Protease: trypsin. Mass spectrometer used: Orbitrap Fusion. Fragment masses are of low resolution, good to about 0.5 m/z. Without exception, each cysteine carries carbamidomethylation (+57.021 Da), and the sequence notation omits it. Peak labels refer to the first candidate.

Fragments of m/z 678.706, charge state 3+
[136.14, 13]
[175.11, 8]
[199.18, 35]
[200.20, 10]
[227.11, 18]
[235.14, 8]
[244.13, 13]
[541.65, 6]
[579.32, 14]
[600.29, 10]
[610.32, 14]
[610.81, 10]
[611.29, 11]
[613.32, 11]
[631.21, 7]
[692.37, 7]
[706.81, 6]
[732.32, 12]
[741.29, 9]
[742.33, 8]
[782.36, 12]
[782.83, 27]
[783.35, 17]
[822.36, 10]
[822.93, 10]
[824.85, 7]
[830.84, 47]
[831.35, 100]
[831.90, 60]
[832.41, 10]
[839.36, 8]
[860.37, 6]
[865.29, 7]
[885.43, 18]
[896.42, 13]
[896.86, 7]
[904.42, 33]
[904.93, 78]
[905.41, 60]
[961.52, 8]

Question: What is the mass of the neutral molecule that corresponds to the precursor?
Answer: M = (m/z − 1.00728) × 3 = 2033.096 Da.

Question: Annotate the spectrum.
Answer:
mz,ion
175.11,y1 +R
579.32,y4 +LQY
692.37,y5 +I
610.32,y9²⁺
732.32,y11²⁺ +QD
782.83,y12²⁺ +T
831.35,y13²⁺ +P
904.93,y14²⁺ +F
227.11,b2 +LI
541.65,b9-H2O²⁺
199.18,a2
136.14,Imm-Y

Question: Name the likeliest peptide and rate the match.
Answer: LIFPTQDREEIILQYR [0.99]

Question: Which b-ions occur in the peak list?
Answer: b2.

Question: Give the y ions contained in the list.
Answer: y1, y4, y5, y9, y11, y12, y13 and y14.

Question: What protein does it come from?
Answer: Uncharacterized protein (Tery_1968, Q113V4), residues 48 to 63.

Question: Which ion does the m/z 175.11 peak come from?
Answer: The peak at m/z 175.11 is the ion y1, which here means the last residue (R), charge 1+.